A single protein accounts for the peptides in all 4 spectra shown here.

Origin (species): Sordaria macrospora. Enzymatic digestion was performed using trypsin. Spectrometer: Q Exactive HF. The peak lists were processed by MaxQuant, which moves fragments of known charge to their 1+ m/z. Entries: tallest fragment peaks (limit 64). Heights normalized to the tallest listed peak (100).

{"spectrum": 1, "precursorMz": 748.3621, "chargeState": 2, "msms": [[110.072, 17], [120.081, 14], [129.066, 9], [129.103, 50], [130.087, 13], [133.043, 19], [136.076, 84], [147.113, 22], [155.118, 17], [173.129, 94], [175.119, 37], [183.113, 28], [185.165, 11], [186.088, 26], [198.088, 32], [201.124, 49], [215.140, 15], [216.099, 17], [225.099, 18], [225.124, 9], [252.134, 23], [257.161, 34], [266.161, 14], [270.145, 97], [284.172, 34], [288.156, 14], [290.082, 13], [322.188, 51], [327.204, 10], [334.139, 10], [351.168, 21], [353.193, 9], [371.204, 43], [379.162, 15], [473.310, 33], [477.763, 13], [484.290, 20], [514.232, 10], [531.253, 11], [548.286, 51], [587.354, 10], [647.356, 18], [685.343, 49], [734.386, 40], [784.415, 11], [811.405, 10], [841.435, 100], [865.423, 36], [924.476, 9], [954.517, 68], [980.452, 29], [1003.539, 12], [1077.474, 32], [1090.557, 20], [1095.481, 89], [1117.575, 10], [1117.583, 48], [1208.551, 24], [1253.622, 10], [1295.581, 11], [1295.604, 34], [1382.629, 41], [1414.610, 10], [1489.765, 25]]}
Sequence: ISSIS[Formyl]DMSYLSHK (confidence 0.90)
Peak identities: 147.113 y1 | 284.172 y2 | 371.204 y3 | 484.290 y4 | 647.356 y5 | 734.386 y6 | 865.423 y7 | 980.452 y8 | 1095.481 y9 | 1295.604 y11 | 1382.629 y12 | 201.124 b2 | 288.156 b3 | 129.103 y1-H2O | 130.087 y1-NH3 | 266.161 y2-H2O | 353.193 y3-H2O | 1077.474 y9-H2O | 183.113 b2-H2O | 270.145 b3-H2O | 173.129 a2 | 225.099 internal-SH | 110.072 Imm-H | 136.076 Imm-Y

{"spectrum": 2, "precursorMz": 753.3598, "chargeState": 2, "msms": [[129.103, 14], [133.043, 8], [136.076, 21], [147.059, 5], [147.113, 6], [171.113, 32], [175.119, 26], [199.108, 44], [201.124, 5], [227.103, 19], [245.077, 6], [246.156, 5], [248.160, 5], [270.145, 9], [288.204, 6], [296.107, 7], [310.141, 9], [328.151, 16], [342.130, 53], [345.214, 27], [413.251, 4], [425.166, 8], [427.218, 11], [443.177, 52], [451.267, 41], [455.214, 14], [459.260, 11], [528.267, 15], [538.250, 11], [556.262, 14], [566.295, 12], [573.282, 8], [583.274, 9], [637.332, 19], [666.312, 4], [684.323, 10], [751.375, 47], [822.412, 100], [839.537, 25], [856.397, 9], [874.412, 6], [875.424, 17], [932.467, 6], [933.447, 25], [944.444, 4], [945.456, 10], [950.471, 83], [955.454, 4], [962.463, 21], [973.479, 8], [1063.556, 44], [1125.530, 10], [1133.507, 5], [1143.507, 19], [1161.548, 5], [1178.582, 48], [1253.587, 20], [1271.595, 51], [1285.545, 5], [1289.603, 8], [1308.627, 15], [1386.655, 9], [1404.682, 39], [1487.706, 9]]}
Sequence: TPEDLQANADYIR (confidence 0.99)
Peak identities: 175.119 y1 | 288.204 y2 | 451.267 y3 | 566.295 y4 | 637.332 y5 | 751.375 y6 | 822.412 y7 | 950.471 y8 | 1063.556 y9 | 1178.582 y10 | 1404.682 y12 | 199.108 b2 | 328.151 b3 | 443.177 b4 | 556.262 b5 | 684.323 b6 | 932.467 y8-H2O | 933.447 y8-NH3 | 1161.548 y10-NH3 | 310.141 b3-H2O | 425.166 b4-H2O | 538.250 b5-H2O | 666.312 b6-H2O | 171.113 a2 | 528.267 a5 | 227.103 internal-PE | 245.077 internal-ED | 342.130 internal-PED | 455.214 internal-PEDL | 583.274 internal-PEDLQ | 136.076 Imm-Y

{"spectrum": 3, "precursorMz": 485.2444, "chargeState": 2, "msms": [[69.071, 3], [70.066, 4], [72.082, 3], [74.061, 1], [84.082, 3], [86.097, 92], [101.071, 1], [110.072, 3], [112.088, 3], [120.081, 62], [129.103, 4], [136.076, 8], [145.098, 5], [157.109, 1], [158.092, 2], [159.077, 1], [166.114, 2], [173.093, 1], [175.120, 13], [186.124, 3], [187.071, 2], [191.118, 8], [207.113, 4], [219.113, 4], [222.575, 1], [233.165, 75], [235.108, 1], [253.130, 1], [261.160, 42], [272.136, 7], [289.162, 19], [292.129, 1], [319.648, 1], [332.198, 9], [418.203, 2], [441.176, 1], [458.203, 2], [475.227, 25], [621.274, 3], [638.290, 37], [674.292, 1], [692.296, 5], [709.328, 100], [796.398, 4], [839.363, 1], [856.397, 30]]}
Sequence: IFAYGENR (confidence 0.99)
Peak identities: 175.120 y1 | 289.162 y2 | 418.203 y3 | 475.227 y4 | 638.290 y5 | 319.648 y5(2+) | 709.328 y6 | 856.397 y7 | 261.160 b2 | 332.198 b3 | 157.109 y1-H2O | 158.092 y1-NH3 | 272.136 y2-NH3 | 458.203 y4-NH3 | 692.296 y6-NH3 | 839.363 y7-NH3 | 233.165 a2 | 159.077 internal-GE-CO | 187.071 internal-GE | 191.118 internal-FA-CO | 207.113 internal-AY-CO | 219.113 internal-FA | 235.108 internal-AY | 292.129 internal-AYG | 86.097 Imm-L/I | 112.088 Imm-R-NH3 | 120.081 Imm-F | 136.076 Imm-Y

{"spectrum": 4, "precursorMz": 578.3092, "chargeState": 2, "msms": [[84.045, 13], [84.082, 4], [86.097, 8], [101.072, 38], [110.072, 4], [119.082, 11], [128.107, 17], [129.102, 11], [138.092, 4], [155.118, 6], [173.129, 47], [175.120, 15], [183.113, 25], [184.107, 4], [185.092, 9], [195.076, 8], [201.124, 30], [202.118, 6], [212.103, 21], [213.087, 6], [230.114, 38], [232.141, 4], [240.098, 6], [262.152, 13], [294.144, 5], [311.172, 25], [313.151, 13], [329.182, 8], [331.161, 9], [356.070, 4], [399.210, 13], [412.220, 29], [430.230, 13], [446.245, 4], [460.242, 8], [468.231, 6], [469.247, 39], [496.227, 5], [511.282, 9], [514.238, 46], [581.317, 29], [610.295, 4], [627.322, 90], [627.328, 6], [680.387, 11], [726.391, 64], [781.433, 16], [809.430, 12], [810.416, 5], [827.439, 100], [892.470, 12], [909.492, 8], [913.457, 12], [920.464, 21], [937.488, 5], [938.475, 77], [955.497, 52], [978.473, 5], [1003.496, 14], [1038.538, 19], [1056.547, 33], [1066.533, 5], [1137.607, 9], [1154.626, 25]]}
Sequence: VTQTVLS[Formyl]HSR (confidence 0.90)
Peak identities: 175.120 y1 | 262.152 y2 | 399.210 y3 | 514.238 y4 | 627.322 y5 | 726.391 y6 | 827.439 y7 | 955.497 y8 | 1056.547 y9 | 201.124 b2 | 329.182 b3 | 430.230 b4 | 496.227 y4-H2O | 610.295 y5-NH3 | 809.430 y7-H2O | 810.416 y7-NH3 | 937.488 y8-H2O | 938.475 y8-NH3 | 469.247 y8-H2O(2+) | 1038.538 y9-H2O | 183.113 b2-H2O | 311.172 b3-H2O | 412.220 b4-H2O | 173.129 a2 | 202.118 internal-TQ-CO | 212.103 internal-TQ-H2O | 230.114 internal-TQ | 313.151 internal-TQT-H2O | 331.161 internal-TQT | 84.045 Imm-Q-NH3 | 86.097 Imm-L/I | 101.072 Imm-Q | 110.072 Imm-H

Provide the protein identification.
Biotin carboxylase (SMACR_09567, A0A8S8ZG96).